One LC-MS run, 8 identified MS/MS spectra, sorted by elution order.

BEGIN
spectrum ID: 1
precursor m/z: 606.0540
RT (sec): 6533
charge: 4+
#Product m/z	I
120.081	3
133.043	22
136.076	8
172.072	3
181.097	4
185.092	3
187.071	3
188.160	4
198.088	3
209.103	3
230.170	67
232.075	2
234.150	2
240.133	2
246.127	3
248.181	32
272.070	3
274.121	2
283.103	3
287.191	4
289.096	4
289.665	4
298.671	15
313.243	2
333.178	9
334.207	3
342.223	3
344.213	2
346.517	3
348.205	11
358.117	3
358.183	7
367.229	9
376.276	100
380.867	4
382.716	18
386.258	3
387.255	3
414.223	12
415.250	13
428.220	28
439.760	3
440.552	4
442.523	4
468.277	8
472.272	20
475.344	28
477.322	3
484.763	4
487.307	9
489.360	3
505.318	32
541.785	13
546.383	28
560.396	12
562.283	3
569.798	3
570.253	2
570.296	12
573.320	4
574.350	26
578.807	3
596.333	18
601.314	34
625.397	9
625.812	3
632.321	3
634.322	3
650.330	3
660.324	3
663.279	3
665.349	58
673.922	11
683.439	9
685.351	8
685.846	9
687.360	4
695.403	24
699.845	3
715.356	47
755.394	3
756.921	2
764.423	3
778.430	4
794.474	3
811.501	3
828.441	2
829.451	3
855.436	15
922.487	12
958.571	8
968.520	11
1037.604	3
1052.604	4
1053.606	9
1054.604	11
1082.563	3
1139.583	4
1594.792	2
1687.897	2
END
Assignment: [TMT6plex]-HTQVC[Carbamidomethyl]INGQC[Carbamidomethyl]AGSIC[Carbamidomethyl]EK[TMT6plex] selected as M+1
Probability correct: 99%
Modified residues: a TMT 6/10/11-plex tag on the N-terminus, carbamidomethylation on C5, carbamidomethylation on C10, carbamidomethylation on C15 and a TMT 6/10/11-plex tag on K17
Calculated mass: 2419.1812 Da
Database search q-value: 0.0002
Neutral mass: 2420.187 Da (M+1 peak)
Fragment assignments: 133.043 = Imm-C(cam) | 172.072 = internal-NG | 230.170 = whole tag | 232.075 = internal-C[Carbamidomethyl]A | 246.127 = internal-C[Carbamidomethyl]I-CO | 274.121 = internal-C[Carbamidomethyl]I | 289.096 = internal-QC[Carbamidomethyl] | 289.665 = b3-H2O 2+ | 298.671 = b3 2+ | 333.178 = y3 2+ | 348.205 = b4 2+ | 367.229 = b1 | 376.276 = y1 | 428.220 = b5 2+ | 468.277 = b2 | 484.763 = b6 2+ | 487.307 = y2-H2O | 505.318 = y2 | 541.785 = b7 2+ | 570.296 = b8 2+ | 596.333 = b3 | 625.812 = b9-NH3 2+ | 634.322 = b9 2+ | 665.349 = y3 | 695.403 = b4 | 778.430 = y4 | 855.436 = b5 | 922.487 = y6 | 968.520 = b6 | 1082.563 = b7 | 1139.583 = b8

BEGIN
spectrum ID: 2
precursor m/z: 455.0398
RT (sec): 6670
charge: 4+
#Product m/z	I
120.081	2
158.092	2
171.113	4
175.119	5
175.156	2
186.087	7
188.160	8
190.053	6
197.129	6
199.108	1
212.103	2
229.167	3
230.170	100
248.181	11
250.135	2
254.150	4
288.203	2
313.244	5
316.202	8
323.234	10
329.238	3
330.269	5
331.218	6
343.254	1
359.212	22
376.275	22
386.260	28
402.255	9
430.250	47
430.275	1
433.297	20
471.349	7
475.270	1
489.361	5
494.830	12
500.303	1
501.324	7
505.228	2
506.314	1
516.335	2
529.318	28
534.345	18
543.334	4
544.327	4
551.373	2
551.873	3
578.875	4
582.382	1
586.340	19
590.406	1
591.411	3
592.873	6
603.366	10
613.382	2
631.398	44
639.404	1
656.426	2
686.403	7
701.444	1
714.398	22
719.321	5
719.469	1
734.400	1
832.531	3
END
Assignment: [TMT6plex]-EAVGQLK[TMT6plex]PTGK[TMT6plex] selected as M+2
Probability correct: 99%
Modified residues: a TMT 6/10/11-plex tag on the N-terminus, a TMT 6/10/11-plex tag on K7 and a TMT 6/10/11-plex tag on K11
Calculated mass: 1814.1234 Da
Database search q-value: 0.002
Neutral mass: 1816.130 Da (M+2 peak)
Fragment assignments: 158.092 = internal-GQ-CO | 171.113 = internal-AV | 186.087 = internal-GQ | 199.108 = internal-PT | 230.170 = whole tag | 316.202 = y4 2+ | 331.218 = a1 | 359.212 = b1 | 376.275 = y1 | 402.255 = a2 | 430.250 = b2 | 433.297 = y2 | 471.349 = internal-LK[TMT6plex] | 494.830 = y5 2+ | 501.324 = a3 | 516.335 = y3-H2O | 529.318 = b3 | 534.345 = y3 | 551.373 = y6 2+ | 551.873 = y6 2+ isotope | 586.340 = b4 | 592.873 = b7 2+ | 613.382 = y4-H2O | 631.398 = y4 | 656.426 = internal-GQLK[TMT6plex] | 686.403 = a5 | 714.398 = b5

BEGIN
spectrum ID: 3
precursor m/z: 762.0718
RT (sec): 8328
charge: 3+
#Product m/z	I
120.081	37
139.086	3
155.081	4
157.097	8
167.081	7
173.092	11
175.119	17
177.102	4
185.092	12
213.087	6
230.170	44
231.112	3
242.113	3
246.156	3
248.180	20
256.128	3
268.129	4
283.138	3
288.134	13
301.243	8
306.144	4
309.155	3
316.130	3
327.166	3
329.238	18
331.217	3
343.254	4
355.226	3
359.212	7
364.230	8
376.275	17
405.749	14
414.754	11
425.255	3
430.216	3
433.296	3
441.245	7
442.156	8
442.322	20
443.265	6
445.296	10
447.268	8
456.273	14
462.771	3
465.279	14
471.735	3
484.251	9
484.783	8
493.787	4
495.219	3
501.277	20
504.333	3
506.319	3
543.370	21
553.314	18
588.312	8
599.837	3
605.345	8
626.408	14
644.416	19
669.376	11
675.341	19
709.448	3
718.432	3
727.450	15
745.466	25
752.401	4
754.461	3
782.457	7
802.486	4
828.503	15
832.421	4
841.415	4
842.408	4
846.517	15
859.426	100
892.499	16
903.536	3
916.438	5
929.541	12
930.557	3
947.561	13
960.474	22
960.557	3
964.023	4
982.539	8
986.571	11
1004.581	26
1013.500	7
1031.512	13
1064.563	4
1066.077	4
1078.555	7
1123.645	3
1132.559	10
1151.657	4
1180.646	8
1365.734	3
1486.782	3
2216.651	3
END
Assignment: [TMT6plex]-VLTTTTTGFTATPSSSPGTAR selected as M+1
Probability correct: 99%
Modified residues: a TMT 6/10/11-plex tag on the N-terminus
Calculated mass: 2282.1957 Da
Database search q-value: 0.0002
Neutral mass: 2283.194 Da (M+1 peak)
Fragment assignments: 120.081 = Imm-F | 155.081 = internal-PG | 157.097 = internal-PS-CO | 167.081 = internal-PS-H2O | 173.092 = internal-TA | 175.119 = y1 | 185.092 = internal-PS | 230.170 = whole tag | 242.113 = internal-SPG | 246.156 = y2 | 256.128 = internal-PGT | 288.134 = internal-TGF-H2O | 301.243 = a1 | 306.144 = internal-TGF | 327.166 = internal-PGTA | 329.238 = b1 | 430.216 = y9 2+ | 442.322 = b2 | 471.735 = y10-H2O 2+ | 484.251 = y5-NH3 | 501.277 = y5 | 543.370 = b3 | 588.312 = y6 | 626.408 = b4-H2O | 644.416 = b4 | 675.341 = y7 | 727.450 = b5-H2O | 745.466 = b5 | 828.503 = b6-H2O | 841.415 = y9-H2O | 842.408 = y9-NH3 | 846.517 = b6 | 859.426 = y9 | 947.561 = b7 | 960.474 = y10 | 986.571 = b8-H2O | 1004.581 = b8 | 1013.500 = y11-H2O | 1031.512 = y11 | 1132.559 = y12 | 1151.657 = b9

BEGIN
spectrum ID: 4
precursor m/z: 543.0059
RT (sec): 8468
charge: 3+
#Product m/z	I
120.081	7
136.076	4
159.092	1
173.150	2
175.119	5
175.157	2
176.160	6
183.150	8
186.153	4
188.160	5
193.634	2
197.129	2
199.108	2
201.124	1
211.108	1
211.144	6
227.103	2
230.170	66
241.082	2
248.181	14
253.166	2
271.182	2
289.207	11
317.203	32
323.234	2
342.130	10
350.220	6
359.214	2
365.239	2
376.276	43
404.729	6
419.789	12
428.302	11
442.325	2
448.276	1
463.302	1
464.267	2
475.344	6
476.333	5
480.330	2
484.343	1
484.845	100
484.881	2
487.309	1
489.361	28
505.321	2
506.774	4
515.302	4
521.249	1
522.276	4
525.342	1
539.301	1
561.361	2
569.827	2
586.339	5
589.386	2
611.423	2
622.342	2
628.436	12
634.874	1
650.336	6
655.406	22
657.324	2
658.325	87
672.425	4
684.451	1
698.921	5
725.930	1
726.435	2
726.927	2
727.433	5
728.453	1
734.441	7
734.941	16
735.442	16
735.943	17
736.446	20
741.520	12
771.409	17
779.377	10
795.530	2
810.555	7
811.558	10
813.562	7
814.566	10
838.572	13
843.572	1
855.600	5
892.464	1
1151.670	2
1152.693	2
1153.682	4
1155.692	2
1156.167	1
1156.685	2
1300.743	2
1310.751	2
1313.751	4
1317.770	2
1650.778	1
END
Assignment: [TMT6plex]-SPEDLPLRLK[TMT6plex] selected as M+1
Probability correct: 99%
Modified residues: a TMT 6/10/11-plex tag on the N-terminus and a TMT 6/10/11-plex tag on K10
Calculated mass: 1624.9918 Da
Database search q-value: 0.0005
Neutral mass: 1625.996 Da (M+1 peak)
Fragment assignments: 183.150 = internal-LP-CO | 199.108 = internal-PE-CO | 211.144 = internal-LP | 227.103 = internal-PE | 230.170 = whole tag | 289.207 = a1 | 317.203 = b1 | 323.234 = y3 2+ | 342.130 = internal-PED | 376.276 = y1 | 419.789 = y5-NH3 2+ | 428.302 = y5 2+ | 476.333 = y6-NH3 2+ | 480.330 = internal-LPLR | 484.845 = y6 2+ | 489.361 = y2 | 515.302 = a3 | 628.436 = y3-NH3 | 655.406 = y9 2+ | 658.325 = b4 | 741.520 = y4-NH3 | 771.409 = b5 | 838.572 = y5-NH3 | 855.600 = y5

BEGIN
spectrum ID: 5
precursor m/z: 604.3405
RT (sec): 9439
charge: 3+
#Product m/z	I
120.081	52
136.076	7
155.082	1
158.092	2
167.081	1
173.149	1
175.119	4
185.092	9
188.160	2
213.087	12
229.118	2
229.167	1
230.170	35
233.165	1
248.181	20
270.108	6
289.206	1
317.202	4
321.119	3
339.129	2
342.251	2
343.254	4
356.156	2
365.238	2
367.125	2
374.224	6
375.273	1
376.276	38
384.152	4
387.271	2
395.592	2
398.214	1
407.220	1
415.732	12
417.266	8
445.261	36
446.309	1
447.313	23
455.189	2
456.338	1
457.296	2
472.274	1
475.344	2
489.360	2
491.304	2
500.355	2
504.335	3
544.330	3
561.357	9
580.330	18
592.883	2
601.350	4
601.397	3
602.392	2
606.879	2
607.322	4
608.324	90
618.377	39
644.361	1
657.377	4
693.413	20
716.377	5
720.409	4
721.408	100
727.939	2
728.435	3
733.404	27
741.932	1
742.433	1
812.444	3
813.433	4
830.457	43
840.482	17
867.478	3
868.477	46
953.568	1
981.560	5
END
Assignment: [TMT6plex]-SGAYLFLPDGNAK[TMT6plex]
Probability correct: 99%
Modified residues: a TMT 6/10/11-plex tag on the N-terminus and a TMT 6/10/11-plex tag on K13
Calculated mass: 1810.0031 Da
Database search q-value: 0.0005
Neutral mass: 1810.000 Da
Fragment assignments: 120.081 = Imm-F | 136.076 = Imm-Y | 185.092 = internal-PD-CO | 213.087 = internal-PD | 230.170 = whole tag | 270.108 = internal-PDG | 289.206 = a1 | 317.202 = b1 | 374.224 = b2 | 376.276 = y1 | 384.152 = internal-PDGN | 407.220 = y6-NH3 2+ | 415.732 = y6 2+ | 417.266 = a3 | 445.261 = b3 | 447.313 = y2 | 455.189 = internal-PDGNA | 472.274 = y7 2+ | 544.330 = y3-NH3 | 561.357 = y3 | 580.330 = a4 | 601.350 = y4-NH3 | 608.324 = b4 | 618.377 = y4 | 693.413 = a5 | 716.377 = y5-NH3 | 721.408 = b5 | 733.404 = y5 | 812.444 = y6-H2O | 813.433 = y6-NH3 | 830.457 = y6 | 840.482 = a6 | 868.477 = b6 | 953.568 = a7 | 981.560 = b7

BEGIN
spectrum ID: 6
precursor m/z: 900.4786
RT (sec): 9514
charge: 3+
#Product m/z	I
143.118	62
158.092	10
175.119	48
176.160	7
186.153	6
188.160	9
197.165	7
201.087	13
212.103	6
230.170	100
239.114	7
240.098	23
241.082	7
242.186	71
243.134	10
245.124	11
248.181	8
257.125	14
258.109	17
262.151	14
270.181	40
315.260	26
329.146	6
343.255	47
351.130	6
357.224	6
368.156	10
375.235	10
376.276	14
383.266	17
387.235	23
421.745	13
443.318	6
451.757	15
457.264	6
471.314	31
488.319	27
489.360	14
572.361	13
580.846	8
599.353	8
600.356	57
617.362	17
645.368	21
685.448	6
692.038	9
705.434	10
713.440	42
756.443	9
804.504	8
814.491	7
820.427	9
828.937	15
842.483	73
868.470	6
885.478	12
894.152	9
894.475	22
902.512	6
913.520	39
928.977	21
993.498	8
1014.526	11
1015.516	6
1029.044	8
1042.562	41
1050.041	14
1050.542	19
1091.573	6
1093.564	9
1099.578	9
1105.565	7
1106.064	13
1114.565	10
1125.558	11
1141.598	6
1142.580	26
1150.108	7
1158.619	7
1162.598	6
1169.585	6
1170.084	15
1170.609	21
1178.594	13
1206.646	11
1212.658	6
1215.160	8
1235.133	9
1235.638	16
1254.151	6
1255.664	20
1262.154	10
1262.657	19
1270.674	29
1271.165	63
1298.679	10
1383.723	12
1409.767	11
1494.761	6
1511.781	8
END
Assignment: [TMT6plex]-LQELEAEQQQIQEERELLSR selected as M+1
Probability correct: 99%
Modified residues: a TMT 6/10/11-plex tag on the N-terminus
Calculated mass: 2697.4136 Da
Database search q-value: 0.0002
Neutral mass: 2698.414 Da (M+1 peak)
Fragment assignments: 158.092 = y1-NH3 | 175.119 = y1 | 201.087 = internal-EA | 230.170 = whole tag | 240.098 = internal-QE-H2O | 243.134 = internal-EL | 245.124 = y2-NH3 | 257.125 = internal-QQ | 258.109 = internal-QE | 262.151 = y2 | 315.260 = a1 | 329.146 = internal-AEQ | 343.255 = b1 | 357.224 = y3-H2O | 375.235 = y3 | 387.235 = y6 2+ | 443.318 = a2 | 451.757 = y7 2+ | 471.314 = b2 | 488.319 = y4 | 572.361 = a3 | 599.353 = y5-H2O | 600.356 = b3 | 617.362 = y5 | 685.448 = a4 | 713.440 = b4 | 756.443 = y6-NH3 | 814.491 = a5 | 820.427 = y13-NH3 2+ | 828.937 = y13 2+ | 842.483 = b5 | 885.478 = y7-NH3 | 894.475 = precursor-NH3 3+ | 902.512 = y7 | 913.520 = b6 | 928.977 = y15 2+ | 993.498 = y16 2+ | 1014.526 = y8-NH3 | 1042.562 = b7 | 1050.041 = y17 2+ | 1050.542 = y17 2+ isotope | 1105.565 = y18-H2O 2+ | 1106.064 = b16 2+ | 1114.565 = y18 2+ | 1141.598 = y9-H2O | 1142.580 = y9-NH3 | 1162.598 = b17 2+ | 1169.585 = y19-H2O 2+ | 1170.084 = y19-NH3 2+ | 1178.594 = y19 2+ | 1254.151 = b19-NH3 2+ | 1255.664 = y10-NH3 | 1262.657 = b19 2+ | 1298.679 = b9 | 1383.723 = y11-NH3 | 1511.781 = y12-NH3

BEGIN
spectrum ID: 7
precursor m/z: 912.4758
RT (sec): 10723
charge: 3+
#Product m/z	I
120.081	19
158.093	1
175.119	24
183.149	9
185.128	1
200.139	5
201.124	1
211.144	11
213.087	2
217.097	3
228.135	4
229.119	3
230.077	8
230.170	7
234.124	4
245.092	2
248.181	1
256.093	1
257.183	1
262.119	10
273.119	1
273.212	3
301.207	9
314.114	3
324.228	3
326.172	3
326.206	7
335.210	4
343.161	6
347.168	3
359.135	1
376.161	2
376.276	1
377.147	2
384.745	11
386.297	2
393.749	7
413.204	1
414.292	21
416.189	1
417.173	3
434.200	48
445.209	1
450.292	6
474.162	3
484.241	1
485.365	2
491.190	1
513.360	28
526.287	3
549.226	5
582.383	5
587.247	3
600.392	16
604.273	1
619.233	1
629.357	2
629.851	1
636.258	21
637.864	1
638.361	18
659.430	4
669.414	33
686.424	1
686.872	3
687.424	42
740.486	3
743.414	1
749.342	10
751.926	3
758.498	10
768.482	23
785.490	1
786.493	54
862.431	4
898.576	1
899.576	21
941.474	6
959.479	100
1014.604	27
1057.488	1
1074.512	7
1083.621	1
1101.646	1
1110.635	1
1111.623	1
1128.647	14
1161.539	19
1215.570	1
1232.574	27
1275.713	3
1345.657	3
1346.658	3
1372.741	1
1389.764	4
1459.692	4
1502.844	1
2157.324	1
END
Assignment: [TMT6plex]-ALVSSVIDNFNIASDPLISDSGDR selected as M+1
Probability correct: 99%
Modified residues: a TMT 6/10/11-plex tag on the N-terminus
Calculated mass: 2733.4024 Da
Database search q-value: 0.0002
Neutral mass: 2734.406 Da (M+1 peak)
Fragment assignments: 120.081 = Imm-F | 158.093 = y1-NH3 | 175.119 = y1 | 183.149 = internal-PL-CO | 185.128 = internal-IA | 200.139 = internal-NI-CO | 201.124 = internal-IS | 211.144 = internal-PL | 213.087 = internal-DP | 228.135 = internal-NI | 229.119 = internal-ID | 230.077 = internal-DN | 230.170 = whole tag | 234.124 = internal-NF-CO | 262.119 = internal-NF | 273.119 = y2-NH3 | 273.212 = a1 | 301.207 = b1 | 324.228 = internal-PLI | 326.172 = internal-DPL | 343.161 = internal-IDN | 347.168 = y3 | 376.161 = internal-NFN | 377.147 = internal-DNF | 386.297 = a2 | 413.204 = internal-SDPL | 414.292 = b2 | 416.189 = y4-H2O | 417.173 = y4-NH3 | 434.200 = y4 | 485.365 = a3 | 491.190 = internal-DNFN | 513.360 = b3 | 526.287 = internal-PLISD | 549.226 = y5 | 582.383 = b4-H2O | 600.392 = b4 | 619.233 = y6-NH3 | 636.258 = y6 | 659.430 = a5 | 669.414 = b5-H2O | 687.424 = b5 | 749.342 = y7 | 758.498 = a6 | 768.482 = b6-H2O | 786.493 = b6 | 862.431 = y8 | 899.576 = b7 | 941.474 = y9-H2O | 959.479 = y9 | 1014.604 = b8 | 1057.488 = y10-NH3 | 1074.512 = y10 | 1110.635 = b9-H2O | 1111.623 = b9-NH3 | 1128.647 = b9 | 1161.539 = y11 | 1232.574 = y12 | 1275.713 = b10 | 1345.657 = y13 | 1346.658 = y13 isotope | 1372.741 = b11-NH3 | 1389.764 = b11 | 1459.692 = y14 | 1502.844 = b12

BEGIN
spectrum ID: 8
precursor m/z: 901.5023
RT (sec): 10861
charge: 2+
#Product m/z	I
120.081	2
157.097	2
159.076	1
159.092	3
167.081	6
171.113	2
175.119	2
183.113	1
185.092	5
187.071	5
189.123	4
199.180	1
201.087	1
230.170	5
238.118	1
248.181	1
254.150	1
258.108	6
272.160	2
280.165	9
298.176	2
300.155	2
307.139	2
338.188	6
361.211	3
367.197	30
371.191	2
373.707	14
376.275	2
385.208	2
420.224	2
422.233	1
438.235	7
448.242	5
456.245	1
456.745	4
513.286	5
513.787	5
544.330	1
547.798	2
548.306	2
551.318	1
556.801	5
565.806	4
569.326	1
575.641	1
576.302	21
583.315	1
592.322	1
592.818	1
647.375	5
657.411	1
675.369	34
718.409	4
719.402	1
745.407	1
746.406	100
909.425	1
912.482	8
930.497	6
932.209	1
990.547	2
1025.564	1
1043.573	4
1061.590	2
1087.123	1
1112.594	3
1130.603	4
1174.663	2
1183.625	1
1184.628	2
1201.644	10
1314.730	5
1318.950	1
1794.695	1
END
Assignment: [TMT6plex]-MSQVAPSLSALIGEAV
Probability correct: 99%
Modified residues: a TMT 6/10/11-plex tag on the N-terminus
Calculated mass: 1800.9858 Da
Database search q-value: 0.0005
Neutral mass: 1800.990 Da
Fragment assignments: 157.097 = internal-PS-CO | 159.076 = internal-SA | 167.081 = internal-PS-H2O | 171.113 = y2-H2O | 185.092 = internal-PS | 187.071 = internal-GE | 189.123 = y2 | 201.087 = internal-EA | 230.170 = whole tag | 254.150 = internal-LSA-H2O | 258.108 = internal-GEA | 272.160 = internal-LSA | 280.165 = internal-PSL-H2O | 298.176 = internal-PSL | 300.155 = y3-H2O | 361.211 = b1 | 371.191 = internal-IGEA | 385.208 = internal-PSLS | 448.242 = b2 | 456.245 = internal-PSLSA | 548.306 = a3 | 569.326 = internal-PSLSAL | 576.302 = b3 | 647.375 = a4 | 675.369 = b4 | 718.409 = a5 | 746.406 = b5 | 912.482 = b7-H2O | 930.497 = b7 | 1025.564 = b8-H2O | 1043.573 = b8 | 1112.594 = b9-H2O | 1130.603 = b9 | 1183.625 = b10-H2O | 1184.628 = b10-NH3 | 1201.644 = b10 | 1314.730 = b11

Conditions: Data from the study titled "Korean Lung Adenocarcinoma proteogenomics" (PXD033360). The analysed material came from Homo sapiens. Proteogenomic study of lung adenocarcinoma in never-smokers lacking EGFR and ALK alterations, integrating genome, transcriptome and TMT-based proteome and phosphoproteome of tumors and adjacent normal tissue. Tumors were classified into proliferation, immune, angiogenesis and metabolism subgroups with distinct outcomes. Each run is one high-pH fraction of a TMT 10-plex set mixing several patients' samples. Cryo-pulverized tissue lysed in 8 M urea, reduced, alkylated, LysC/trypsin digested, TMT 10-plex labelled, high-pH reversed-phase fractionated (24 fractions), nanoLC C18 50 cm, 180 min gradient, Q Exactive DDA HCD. Recorded for this sample: material: lung tissue; clinical group: never-smoker lung adenocarcinoma without EGFR or ALK alteration; extract: tryptic peptides, high-pH reversed-phase fraction, global proteome; fraction: 13. The peptides result from digestion with trypsin. These are HCD spectra acquired on Q Exactive.